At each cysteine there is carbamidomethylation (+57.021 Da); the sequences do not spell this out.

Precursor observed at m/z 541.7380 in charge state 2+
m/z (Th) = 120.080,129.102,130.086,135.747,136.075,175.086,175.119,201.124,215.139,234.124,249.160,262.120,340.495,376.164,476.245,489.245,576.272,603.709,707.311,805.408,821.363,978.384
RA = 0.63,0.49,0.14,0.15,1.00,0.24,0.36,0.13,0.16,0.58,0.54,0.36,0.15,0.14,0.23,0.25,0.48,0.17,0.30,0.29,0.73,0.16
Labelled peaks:
y1 +R 175.119
y4 +ANE 489.245
y5 +S 576.272
y6 +M 707.311
y7 +N 821.363
b2 +NF 262.120
b3 +N 376.164
a2 234.124
imm F 120.080
Best match: NFNMSANER [99%]
Molecular formula: C43H67N15O16S
Calculated monoisotopic mass: 1081.4611 Da
Precursor mass error: +0.3 ppm
Explained intensity: 50%
Measured neutral mass: 1081.461 Da
Residues whose order the peaks leave open: N1-F2, A6-E8

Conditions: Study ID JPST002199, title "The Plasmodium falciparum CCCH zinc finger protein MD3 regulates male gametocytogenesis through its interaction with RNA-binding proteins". Recorded for this sample: organism: Plasmodium falciparum. Proteins were subjected to digestion with trypsin. Fragmentation method: HCD.